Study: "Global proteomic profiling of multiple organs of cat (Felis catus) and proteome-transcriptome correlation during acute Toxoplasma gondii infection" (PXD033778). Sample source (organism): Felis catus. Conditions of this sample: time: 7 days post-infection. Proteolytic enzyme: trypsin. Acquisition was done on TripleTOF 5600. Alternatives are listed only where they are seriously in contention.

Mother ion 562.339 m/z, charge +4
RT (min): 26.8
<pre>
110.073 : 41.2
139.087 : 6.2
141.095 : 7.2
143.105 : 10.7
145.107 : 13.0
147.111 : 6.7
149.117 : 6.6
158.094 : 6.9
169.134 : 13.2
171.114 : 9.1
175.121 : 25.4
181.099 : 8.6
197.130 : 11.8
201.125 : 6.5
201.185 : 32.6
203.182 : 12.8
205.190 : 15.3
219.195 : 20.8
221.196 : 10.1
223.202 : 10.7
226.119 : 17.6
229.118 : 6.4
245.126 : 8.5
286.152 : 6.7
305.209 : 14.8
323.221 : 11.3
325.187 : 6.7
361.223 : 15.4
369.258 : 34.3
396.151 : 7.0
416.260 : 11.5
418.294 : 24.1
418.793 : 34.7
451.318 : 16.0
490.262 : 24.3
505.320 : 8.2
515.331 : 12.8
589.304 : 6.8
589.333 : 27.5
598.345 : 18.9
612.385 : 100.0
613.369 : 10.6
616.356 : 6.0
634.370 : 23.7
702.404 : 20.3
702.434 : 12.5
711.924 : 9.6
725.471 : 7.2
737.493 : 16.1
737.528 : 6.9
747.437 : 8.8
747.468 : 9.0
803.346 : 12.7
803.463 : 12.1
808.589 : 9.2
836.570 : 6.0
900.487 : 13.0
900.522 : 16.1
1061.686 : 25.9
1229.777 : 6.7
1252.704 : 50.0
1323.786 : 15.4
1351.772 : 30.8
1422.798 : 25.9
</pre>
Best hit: [+304.2054]-K[+304.2054]GQSADGVAVIPVLQR, high, 99%
PTMs: an iTRAQ 8-plex tag on the N-terminus and an iTRAQ 8-plex tag on K1 | Formula: C85[13C]14H172N28[15N]2O28 | Calculated mass: 2245.3368 Da | Taxon: Felis catus | Order taken from the database: G2-S4, A5-D6, L14-Q15
Fragment assignments: y_1 = 175.121, y_3 = 416.260, y_4 = 515.331, y_5 = 612.385, y_6 = 725.471, b_1 2+ = 369.258, b_4 2+ = 505.320, b_6 2+ = 598.345, b_7 = 1252.704, b_8 = 1351.772, b_9 = 1422.798, b_9 2+ = 711.924, y_1-NH3 = 158.094, y_2-NH3 = 286.152, b_6-H2O 2+ = 589.333, a_8 = 1323.786